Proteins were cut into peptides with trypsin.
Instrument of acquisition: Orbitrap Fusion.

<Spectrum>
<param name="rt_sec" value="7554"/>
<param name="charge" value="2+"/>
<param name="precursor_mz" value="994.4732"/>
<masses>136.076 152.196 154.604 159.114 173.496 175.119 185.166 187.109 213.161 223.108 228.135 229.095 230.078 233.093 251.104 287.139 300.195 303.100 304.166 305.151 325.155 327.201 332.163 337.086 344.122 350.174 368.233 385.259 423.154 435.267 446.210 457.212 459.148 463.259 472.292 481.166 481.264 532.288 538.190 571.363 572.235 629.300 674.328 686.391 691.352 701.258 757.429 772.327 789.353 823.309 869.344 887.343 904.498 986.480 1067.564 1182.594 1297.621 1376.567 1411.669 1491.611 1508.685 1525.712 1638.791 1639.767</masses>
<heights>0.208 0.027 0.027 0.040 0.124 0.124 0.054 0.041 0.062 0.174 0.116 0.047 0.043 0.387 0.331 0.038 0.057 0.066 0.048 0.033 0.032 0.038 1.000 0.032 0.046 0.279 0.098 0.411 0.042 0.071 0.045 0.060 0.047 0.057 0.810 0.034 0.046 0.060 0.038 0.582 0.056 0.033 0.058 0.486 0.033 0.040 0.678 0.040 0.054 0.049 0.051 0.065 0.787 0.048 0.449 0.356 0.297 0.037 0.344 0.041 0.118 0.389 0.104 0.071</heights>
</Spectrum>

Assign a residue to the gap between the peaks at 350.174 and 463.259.
Measured gap 113.085 versus residue mass 113.084: a match to leucine or isoleucine (L/I).

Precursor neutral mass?
In daltons, 1986.932, from (m/z − 1.00728) × 2.

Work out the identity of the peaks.
136.076  imm Y
159.114  int SV-CO
175.119  y1
185.166  int VL-CO
187.109  int SV
213.161  int VL
223.108  a2
228.135  int LN
229.095  int NN
230.078  int ND
233.093  b2-H2O
251.104  b2
300.195  int SVL
332.163  b3-H2O
344.122  int NND
350.174  b3
368.233  y3-NH3
385.259  y3
435.267  a4
457.212  int LNND
463.259  b4
472.292  y4
571.363  y5
674.328  b6-NH3
686.391  y6
691.352  b6
757.429  y7
789.353  b7-NH3
904.498  y8
1067.564  y9
1182.594  y10
1297.621  y11
1411.669  y12
1508.685  y13-NH3
1525.712  y13
1638.791  y14

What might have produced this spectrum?
YSVLNNDDYFADVSPLR 0.99